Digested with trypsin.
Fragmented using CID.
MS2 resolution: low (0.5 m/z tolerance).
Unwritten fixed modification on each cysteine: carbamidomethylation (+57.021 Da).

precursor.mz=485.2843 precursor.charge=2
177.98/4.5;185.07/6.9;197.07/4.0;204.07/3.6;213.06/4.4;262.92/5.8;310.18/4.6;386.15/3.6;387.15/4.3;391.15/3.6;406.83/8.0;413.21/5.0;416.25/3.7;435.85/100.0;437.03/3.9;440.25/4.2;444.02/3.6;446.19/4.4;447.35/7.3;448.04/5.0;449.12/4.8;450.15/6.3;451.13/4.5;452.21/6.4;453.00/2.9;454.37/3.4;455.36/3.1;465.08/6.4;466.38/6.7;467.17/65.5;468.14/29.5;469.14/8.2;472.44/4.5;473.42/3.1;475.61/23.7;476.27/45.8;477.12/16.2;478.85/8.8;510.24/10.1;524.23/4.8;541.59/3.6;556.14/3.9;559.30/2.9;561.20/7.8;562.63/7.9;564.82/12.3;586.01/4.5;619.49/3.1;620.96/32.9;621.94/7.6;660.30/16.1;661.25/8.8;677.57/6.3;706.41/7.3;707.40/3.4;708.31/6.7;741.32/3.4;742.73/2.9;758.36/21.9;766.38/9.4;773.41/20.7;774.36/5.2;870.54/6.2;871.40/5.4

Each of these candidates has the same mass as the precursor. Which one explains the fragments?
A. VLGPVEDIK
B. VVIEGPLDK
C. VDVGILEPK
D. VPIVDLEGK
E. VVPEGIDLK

Answer: D, VPIVDLEGK. How many b and y ions match? 4 for A, 5 for B, 2 for C, 12 for D and 3 for E.

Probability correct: 0.99
Peak annotations: y(8) 2+ (435.85), prec-H2O 2+ (476.27), y(7) (773.41), y(6) (660.30), b(7) (766.38), y(6) iso1 (661.25), y(5) (561.20), y(8) (870.54), y(7) iso1 (774.36), b(5) (524.23), b(3) (310.18), y(4) (446.19), b(2) (197.07), y(2) (204.07), b(4)-H2O (391.15)